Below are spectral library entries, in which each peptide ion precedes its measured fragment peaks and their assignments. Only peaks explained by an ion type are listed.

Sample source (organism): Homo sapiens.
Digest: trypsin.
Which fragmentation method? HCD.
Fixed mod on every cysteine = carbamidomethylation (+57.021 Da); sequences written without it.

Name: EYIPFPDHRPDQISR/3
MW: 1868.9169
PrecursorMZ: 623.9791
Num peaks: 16
110.072 129 H immonium
120.081 625 F immonium
136.076 370 Y immonium
175.119 170 y1
201.124 110 internal IS
245.128 130 y2-NH3
265.118 689 a2
275.102 110 b2-H2O
293.113 312 b2
496.261 82 y8-NH3^2+
503.294 218 y4
504.771 999 y8^2+
506.245 101 internal PDHR
610.811 303 y10^2+
715.373 181 y6
732.871 437 y12^2+
Posterior probability: 99%

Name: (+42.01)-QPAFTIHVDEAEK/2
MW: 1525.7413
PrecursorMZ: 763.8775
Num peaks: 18
120.081 79 F immonium
129.102 95 y1-H2O
141.102 74 internal PA-CO
169.097 229 internal PA
171.077 331 b1
316.165 84 internal PAF
339.165 67 b3
417.212 93 internal PAFT
476.235 82 y4
591.261 72 y5
594.800 91 y10^2+
678.844 999 y12^2+
690.336 153 y6
827.388 290 y7
940.486 178 y8
1041.511 137 y9
1188.585 180 y10
1356.674 217 y12
Posterior probability: 99%

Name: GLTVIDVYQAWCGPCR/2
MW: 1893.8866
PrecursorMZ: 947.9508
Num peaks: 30
136.076 110 Y immonium
143.118 212 a2
171.113 227 b2
173.129 197 internal TV-CO
175.119 135 y1
183.113 76 internal TV-H2O
201.123 212 internal TV
254.150 999 b3-H2O
272.160 571 b3
292.129 74 internal YQ
328.185 144 internal VID
343.234 93 a4
353.218 693 b4-H2O
371.229 247 b4
415.175 102 y3-NH3
429.237 77 internal TVID
432.203 138 y3
472.197 177 y4-NH3
489.223 438 y4
581.330 84 b6-H2O
632.227 138 y5-NH3
649.253 372 y5
835.334 514 y6
906.371 517 y7
1017.401 120 y8-NH3
1034.429 379 y8
1197.493 775 y9
1296.562 272 y10
1411.588 522 y11
1524.672 237 y12
Posterior probability: 99%